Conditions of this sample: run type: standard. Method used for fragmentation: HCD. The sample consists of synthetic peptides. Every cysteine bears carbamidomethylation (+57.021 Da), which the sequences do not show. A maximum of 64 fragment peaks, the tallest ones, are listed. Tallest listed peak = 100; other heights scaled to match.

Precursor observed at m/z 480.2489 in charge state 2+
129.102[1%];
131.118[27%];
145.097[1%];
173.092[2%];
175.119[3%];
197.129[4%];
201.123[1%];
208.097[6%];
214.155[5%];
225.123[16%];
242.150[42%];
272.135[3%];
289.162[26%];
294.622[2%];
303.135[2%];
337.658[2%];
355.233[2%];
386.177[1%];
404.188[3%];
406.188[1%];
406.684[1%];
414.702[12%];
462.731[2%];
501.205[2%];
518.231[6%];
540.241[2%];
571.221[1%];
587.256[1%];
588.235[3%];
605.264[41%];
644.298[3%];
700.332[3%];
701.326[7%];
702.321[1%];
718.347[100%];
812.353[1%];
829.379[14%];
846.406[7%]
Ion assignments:
718.347,y6
242.150,b2
605.264,y5
289.162,y2
225.123,b2-NH3
829.379,y7-NH3
414.702,y7-H2O 2+
846.406,y7
701.326,y6-NH3
518.231,y4
214.155,a2
175.119,y1
588.235,y5-NH3
404.188,y3
700.332,y6-H2O
272.135,y2-NH3
355.233,b3
501.205,y4-NH3
294.622,y5-NH3 2+
303.135,y5 2+
201.123,int. LS
587.256,y5-H2O
386.177,y3-H2O
Interpretation: LQLSNDNR
Conf.: secure
Modifications: none
Mass error: +0.0 ppm
Bond coverage: 7 of 7